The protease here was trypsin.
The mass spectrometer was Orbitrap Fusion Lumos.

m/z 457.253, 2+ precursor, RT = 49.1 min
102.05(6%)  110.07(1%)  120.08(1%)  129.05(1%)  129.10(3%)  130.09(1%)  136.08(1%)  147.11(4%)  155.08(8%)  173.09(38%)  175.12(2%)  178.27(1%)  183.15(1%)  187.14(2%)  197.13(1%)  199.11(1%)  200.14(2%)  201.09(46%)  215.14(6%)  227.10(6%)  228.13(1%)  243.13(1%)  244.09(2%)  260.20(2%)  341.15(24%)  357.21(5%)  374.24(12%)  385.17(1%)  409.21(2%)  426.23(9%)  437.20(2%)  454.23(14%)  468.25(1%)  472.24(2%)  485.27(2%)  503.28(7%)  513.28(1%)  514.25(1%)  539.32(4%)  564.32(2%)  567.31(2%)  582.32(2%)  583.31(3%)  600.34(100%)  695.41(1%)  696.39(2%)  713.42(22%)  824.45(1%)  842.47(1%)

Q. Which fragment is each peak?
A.
102.05	Imm-E
129.10	y1-H2O
130.09	y1-NH3
147.11	y1
173.09	a2
199.11	int(PE-CO)
200.14	int(NL-CO)
201.09	b2
215.14	int(EL-CO)
227.10	int(PE)
228.13	int(NL)
243.13	int(EL)
244.09	int(EN)
260.20	y2
341.15	int(PEN)
357.21	y6^2
374.24	y3
454.23	int(LPEN)
485.27	y4-H2O
503.28	y4
582.32	y5-H2O
583.31	y5-NH3
600.34	y5
695.41	y6-H2O
696.39	y6-NH3
713.42	y6
824.45	y7-H2O
842.47	y7

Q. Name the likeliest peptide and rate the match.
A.
1. AELPENLK (0.99)

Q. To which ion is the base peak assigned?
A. m/z 600.34: y5, the last 5 residues (PENLK), charge 1+.

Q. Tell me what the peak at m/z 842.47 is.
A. The ion y7 gives the peak at m/z 842.47; it corresponds to the last 7 residues (ELPENLK), charge 1+.